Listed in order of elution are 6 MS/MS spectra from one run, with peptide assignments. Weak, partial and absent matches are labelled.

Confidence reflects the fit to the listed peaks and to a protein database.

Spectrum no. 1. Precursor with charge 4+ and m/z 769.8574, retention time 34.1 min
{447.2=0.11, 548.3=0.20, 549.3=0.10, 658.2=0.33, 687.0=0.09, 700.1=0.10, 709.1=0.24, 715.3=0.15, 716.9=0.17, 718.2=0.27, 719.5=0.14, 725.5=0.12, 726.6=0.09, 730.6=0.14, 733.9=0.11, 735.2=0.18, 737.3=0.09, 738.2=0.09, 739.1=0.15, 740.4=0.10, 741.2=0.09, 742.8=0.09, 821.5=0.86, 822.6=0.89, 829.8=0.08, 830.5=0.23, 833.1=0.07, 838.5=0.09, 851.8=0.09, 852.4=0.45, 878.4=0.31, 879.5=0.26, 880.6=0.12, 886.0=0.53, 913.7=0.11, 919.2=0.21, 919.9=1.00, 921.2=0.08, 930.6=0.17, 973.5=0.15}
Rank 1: C(cam)C(cam)TTGC(cam)GHVC(cam)KLPTEVRPGLC(cam)PATSTR via the M+1 peak [about even, 55%]
Peak identities: 658.2 y12²⁺; 740.4 b6; 821.5 y15²⁺; 833.1 y22³⁺; 878.4 y16²⁺

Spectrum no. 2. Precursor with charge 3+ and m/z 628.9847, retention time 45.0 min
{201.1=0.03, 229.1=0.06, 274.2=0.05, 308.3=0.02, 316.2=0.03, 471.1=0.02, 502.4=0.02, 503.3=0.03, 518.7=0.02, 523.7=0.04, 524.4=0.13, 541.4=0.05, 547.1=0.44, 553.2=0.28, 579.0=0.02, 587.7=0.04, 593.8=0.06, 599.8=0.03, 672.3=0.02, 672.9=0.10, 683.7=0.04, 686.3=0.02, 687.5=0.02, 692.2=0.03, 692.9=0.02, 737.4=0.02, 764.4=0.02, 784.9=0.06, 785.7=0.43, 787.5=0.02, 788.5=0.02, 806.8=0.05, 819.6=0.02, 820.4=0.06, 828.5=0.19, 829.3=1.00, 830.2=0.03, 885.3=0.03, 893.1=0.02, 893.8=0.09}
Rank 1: VESPQGLRDDTALNN(deam)VR [more likely than not, 70%]; VESPQGLRDDTALN(deam)NVR [less likely, 20%]
Peak identities for the first candidate: 201.1 a2; 229.1 b2; 274.2 y2; 316.2 b3; 503.3 y4; 541.4 b5; 547.1 y15-H2O³⁺; 553.2 y15³⁺; 599.8 b11²⁺; 672.9 y12²⁺; 692.2 b13²⁺; 785.7 y14²⁺; 788.5 y7; 806.8 b15²⁺; 829.3 y15²⁺; 893.8 y16²⁺

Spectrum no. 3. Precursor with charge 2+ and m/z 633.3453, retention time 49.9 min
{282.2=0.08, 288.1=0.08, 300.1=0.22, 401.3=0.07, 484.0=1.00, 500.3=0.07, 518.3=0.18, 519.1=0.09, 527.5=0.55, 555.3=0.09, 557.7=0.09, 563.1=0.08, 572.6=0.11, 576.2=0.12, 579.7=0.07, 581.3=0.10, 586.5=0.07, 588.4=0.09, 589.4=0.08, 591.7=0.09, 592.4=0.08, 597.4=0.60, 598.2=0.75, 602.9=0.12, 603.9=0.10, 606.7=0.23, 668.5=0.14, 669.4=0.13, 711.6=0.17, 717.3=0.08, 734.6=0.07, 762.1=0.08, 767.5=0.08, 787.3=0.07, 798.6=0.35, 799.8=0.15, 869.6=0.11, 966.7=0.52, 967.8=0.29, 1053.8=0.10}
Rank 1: DPSPASNPVIIR [almost certain, 99%]
Modified residues: none | Calculated monoisotopic mass: 1264.6776 Da | Specificity: one end was not made by the enzyme | Stretches of unproven order: P8-V9, I10-R12
Peak identities: 282.2 b3-H2O; 401.3 y3; 484.0 y9²⁺; 527.5 y10²⁺; 555.3 b6; 576.2 y11²⁺; 579.7 y5-H2O; 597.4 y5; 669.4 b7; 711.6 y6; 798.6 y7; 799.8 y7 13C; 869.6 y8; 966.7 y9; 967.8 y9 13C; 1053.8 y10

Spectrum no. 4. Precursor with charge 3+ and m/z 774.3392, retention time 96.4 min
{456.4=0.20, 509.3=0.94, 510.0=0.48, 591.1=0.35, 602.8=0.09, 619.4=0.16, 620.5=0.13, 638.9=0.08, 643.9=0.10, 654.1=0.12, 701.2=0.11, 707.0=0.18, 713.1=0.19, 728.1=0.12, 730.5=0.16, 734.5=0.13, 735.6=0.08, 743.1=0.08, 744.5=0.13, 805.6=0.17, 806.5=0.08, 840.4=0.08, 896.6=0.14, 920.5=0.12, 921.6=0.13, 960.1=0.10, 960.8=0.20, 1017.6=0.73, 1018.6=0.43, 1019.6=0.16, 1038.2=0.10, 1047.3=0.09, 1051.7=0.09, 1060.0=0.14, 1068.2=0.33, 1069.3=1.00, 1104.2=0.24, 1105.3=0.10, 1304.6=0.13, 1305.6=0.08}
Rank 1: unidentified

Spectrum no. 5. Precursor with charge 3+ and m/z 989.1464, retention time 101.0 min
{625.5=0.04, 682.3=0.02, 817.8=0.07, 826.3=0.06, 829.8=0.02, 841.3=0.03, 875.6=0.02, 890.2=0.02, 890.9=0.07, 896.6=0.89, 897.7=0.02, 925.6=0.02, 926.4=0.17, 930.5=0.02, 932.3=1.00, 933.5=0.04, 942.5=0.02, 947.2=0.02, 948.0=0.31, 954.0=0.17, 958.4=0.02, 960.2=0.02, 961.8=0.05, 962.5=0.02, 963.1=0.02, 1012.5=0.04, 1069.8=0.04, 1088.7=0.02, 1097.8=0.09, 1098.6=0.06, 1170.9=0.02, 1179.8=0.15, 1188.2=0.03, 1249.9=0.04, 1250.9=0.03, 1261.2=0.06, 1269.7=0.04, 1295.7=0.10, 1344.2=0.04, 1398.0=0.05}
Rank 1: ATP(ox)C(cam)YYGNTATVQC(cam)LPEGHFVLVVPR [less likely, 35%]
Peak identities: 625.5 y11²⁺; 875.6 y15²⁺; 926.4 b8-NH3 or y16²⁺; 961.8 y17²⁺; 1097.8 y20²⁺

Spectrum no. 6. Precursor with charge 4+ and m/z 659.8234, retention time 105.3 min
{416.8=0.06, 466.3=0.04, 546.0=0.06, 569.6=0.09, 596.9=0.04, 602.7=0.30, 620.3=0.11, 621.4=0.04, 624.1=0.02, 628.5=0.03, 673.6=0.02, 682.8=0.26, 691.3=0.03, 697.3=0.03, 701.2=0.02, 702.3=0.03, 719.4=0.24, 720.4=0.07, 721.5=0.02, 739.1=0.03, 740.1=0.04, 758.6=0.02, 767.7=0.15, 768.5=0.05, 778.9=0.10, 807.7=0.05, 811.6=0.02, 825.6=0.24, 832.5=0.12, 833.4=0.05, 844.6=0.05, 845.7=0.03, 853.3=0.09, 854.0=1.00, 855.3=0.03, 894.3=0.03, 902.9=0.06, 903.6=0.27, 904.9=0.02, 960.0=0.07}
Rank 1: (cam)-C(cam)SDEAVLVGDGLSWGRFGPWSKR [less likely, 15%]; C(cam)SD(cam)EAVLVGDGLSWGRFGPWSKR [less likely, 15%]; C(cam)SDE(cam)AVLVGDGLSWGRFGPWSKR [less likely, 10%]
Peak identities for the first candidate: 569.6 y15³⁺; 602.7 y16³⁺; 620.3 b5; 621.4 b5 13C; 682.8 y11²⁺; 719.4 b6; 720.4 b6 13C; 739.1 y12²⁺; 767.7 y13²⁺; 832.5 b7; 833.4 b7 13C; 853.3 y15²⁺

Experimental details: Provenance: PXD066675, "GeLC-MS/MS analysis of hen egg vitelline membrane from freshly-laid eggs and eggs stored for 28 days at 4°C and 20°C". The sample derives from Gallus gallus. The study asks how the proteome of the hen egg vitelline membrane changes during 28 days of egg storage at 4 °C and at 20 °C. Membranes from freshly laid eggs and from stored eggs were pooled (six pools of four eggs per condition) and analysed by label-free GeLC-MS/MS in technical triplicate. Recorded for this sample: strain: Lohmann Tradition laying hens; material: egg vitelline membrane; time: 28 days storage; treatment: storage at 4 °C. Digestion of the proteins employed trypsin. Which instrument? LTQ Orbitrap Velos. Fragments were measured at unit resolution, so match them within 0.5 m/z.